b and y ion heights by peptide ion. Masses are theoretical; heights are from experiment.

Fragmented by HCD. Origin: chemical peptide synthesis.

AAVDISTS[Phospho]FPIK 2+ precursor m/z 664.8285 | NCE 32
143.081 [70] "b2"
147.113 [61] "y1"
242.150 [40] "b3"
260.197 [20] "y2"
357.177 [100] "b4"
357.250 [82] "y3"
470.261 [9] "b5"
504.318 [43] "y4"
671.316 [11] "y5"
772.364 [8] "y6"
859.396 [52] "y7"
1087.507 [56] "y9"

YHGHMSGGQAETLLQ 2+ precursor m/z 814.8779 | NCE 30
147.076 [75] "y1"
260.160 [75] "y2"
301.130 [16] "b2"
358.151 [3] "b3"
373.245 [4] "y3"
474.292 [3] "y4"
478.196 [24] "b9^2"
495.210 [6] "b4"
513.714 [29] "b10^2"
578.235 [57] "b11^2"
626.250 [15] "b5"
628.759 [100] "b12^2"
685.301 [35] "b13^2"
713.282 [4] "b6"
733.346 [4] "y14^2"
741.843 [16] "b14^2"
770.304 [3] "b7"
827.325 [6] "b8"
955.384 [19] "b9"
1026.421 [13] "b10"
1155.464 [19] "b11"
1256.511 [13] "b12"
1369.595 [19] "b13"
1482.679 [9] "b14"

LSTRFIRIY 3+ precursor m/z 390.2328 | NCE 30
182.081 [3] "y1"
201.123 [2] "b2"
295.165 [1] "y2"
434.264 [2] "y6^2"
437.767 [1] "b7^2"
451.266 [2] "y3"
484.787 [15] "y7^2"
528.303 [100] "y8^2"
564.350 [2] "y4"
605.341 [1] "b5"
711.419 [5] "y5"

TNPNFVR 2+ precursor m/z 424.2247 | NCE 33
175.119 [18] "y1"
216.098 [10] "b2"
274.187 [5] "y2"
316.679 [17] "y5^2"
421.256 [13] "y3"
535.299 [32] "y4"
632.352 [100] "y5"

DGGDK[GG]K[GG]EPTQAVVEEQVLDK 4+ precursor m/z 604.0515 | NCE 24
147.113 [5] "y1"
262.140 [11] "y2"
345.104 [3] "b4"
375.224 [23] "y3"
430.722 [4] "y7^2"
452.544 [11] "b11^3"
474.292 [22] "y4"
479.715 [4] "b7^2"
480.256 [14] "y8^2"
587.242 [5] "b5"
602.351 [22] "y5"
642.794 [12] "b10^2"
678.313 [100] "b11^2"
727.847 [86] "b12^2"
731.393 [34] "y6"
777.381 [38] "b13^2"
829.380 [7] "b6"
841.903 [24] "b14^2"
860.436 [61] "y7"
906.424 [13] "b15^2"
958.422 [7] "b7"
959.504 [52] "y8"
970.453 [12] "b16^2"

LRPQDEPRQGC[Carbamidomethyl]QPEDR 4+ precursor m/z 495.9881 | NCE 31
175.119 [15] "y1"
258.624 [23] "y4^2"
270.192 [16] "b2"
290.146 [20] "y2"
305.669 [4] "b5^2"
370.190 [11] "b6^2"
393.207 [2] "b10^3"
419.188 [12] "y3"
496.767 [4] "b8^2"
516.241 [100] "y4"
560.797 [4] "b9^2"
589.307 [26] "b10^2"
610.331 [30] "b5"
621.786 [18] "y10^2"
623.287 [2] "y15^3"
644.300 [5] "y5"
669.323 [38] "b11^2"
686.307 [4] "y11^2"
733.352 [16] "b12^2"
739.373 [13] "b6"
743.821 [1] "y12^2"
856.376 [1] "y14^2"

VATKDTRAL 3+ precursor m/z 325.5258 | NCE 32
132.102 [2] "y1"
171.113 [2] "b2"
203.139 [2] "y2"
352.208 [16] "y6^2"
359.240 [4] "y3"
402.732 [10] "y7^2"
438.251 [4] "y8^2"
460.288 [99] "y4"
575.315 [100] "y5"
703.410 [26] "y6"
804.457 [4] "y7"

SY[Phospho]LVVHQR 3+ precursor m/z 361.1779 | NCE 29
175.119 [27] "y1"
220.622 [48] "y3^2"
270.156 [22] "y4^2"
303.178 [52] "y2"
319.690 [18] "y5^2"
331.069 [50] "b2"
376.232 [13] "y6^2"
440.236 [100] "y3"
444.153 [52] "b3"
497.747 [11] "y7^2"
539.305 [99] "y4"
543.221 [12] "b4"
638.373 [42] "y5"
751.457 [3] "y6"

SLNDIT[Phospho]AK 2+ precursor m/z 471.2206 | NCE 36
147.113 [76] "y1"
201.123 [100] "b2"
218.150 [63] "y2"
315.166 [12] "b3"
399.164 [15] "y3"
724.291 [17] "b6"
741.318 [43] "y6"

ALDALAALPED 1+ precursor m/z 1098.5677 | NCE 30
185.128 [11] "b2"
263.087 [2] "y2"
300.155 [35] "b3"
360.140 [55] "y3"
371.193 [62] "b4"
473.224 [21] "y4"
484.277 [32] "b5"
555.314 [93] "b6"
626.351 [100] "b7"
739.435 [9] "b8"

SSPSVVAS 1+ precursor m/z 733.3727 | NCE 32
175.071 [21] "b2"
272.124 [34] "b3"
359.156 [66] "b4"
458.225 [100] "b5"
557.293 [55] "b6"
559.309 [62] "y6"
628.330 [31] "b7"

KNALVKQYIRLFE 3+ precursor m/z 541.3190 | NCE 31
148.060 [67] "y1"
295.129 [33] "y2"
391.748 [18] "b7^2"
427.266 [12] "b4"
526.335 [39] "b5"
548.811 [24] "y8^2"
564.314 [21] "y4"
654.430 [29] "b6"
654.887 [11] "y10^2"
677.398 [47] "y5"
690.406 [26] "y11^2"
737.948 [15] "b12^2"
747.427 [72] "y12^2"
782.488 [10] "b7"
840.461 [100] "y6"
968.520 [58] "y7"
1096.615 [8] "y8"